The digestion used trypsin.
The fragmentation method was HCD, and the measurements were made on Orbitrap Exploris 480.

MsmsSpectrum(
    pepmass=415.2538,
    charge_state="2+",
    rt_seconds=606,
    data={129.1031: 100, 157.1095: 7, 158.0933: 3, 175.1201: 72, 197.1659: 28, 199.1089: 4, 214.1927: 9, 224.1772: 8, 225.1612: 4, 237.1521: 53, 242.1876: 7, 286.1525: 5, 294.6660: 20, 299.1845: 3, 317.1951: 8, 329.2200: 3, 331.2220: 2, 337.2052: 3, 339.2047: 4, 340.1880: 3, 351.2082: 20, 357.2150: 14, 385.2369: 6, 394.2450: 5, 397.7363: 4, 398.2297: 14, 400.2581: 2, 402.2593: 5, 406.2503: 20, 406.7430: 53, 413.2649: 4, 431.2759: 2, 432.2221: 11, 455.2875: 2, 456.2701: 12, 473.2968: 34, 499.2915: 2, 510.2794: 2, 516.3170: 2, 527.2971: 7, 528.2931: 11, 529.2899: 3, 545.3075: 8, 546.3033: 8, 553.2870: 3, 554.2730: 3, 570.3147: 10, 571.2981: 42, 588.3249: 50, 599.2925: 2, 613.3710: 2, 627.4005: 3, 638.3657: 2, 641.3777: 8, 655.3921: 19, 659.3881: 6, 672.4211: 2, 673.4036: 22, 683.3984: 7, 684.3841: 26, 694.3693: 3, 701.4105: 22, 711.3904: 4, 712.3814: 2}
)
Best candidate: KIDAARR
Match confidence: almost certain
Modified residues: none | Chemical formula: C34H64N14O10 | Mass error: +0.1 ppm | Backbone bonds with an ion: 6 of 6 | Precursor neutral mass: 828.493 Da
Explained peaks: 175.1201 y1 | 331.2220 y2 | 402.2593 y3 | 473.2968 y4 | 237.1521 y4^2 | 588.3249 y5 | 294.6660 y5^2 | 701.4105 y6 | 351.2082 y6^2 | 242.1876 b2 | 357.2150 b3 | 499.2915 b5 | 655.3921 b6 | 157.1095 y1-H2O | 158.0933 y1-NH3 | 385.2369 y3-NH3 | 455.2875 y4-H2O | 456.2701 y4-NH3 | 570.3147 y5-H2O | 571.2981 y5-NH3 | 286.1525 y5-NH3^2 | 683.3984 y6-H2O | 684.3841 y6-NH3 | 224.1772 b2-H2O | 225.1612 b2-NH3 | 339.2047 b3-H2O | 340.1880 b3-NH3 | 638.3657 b6-NH3 | 214.1927 a2 | 329.2200 a3 | 627.4005 a6 | 406.2503 parent-H2O^2 | 406.7430 parent-NH3^2 | 299.1845 internal AAR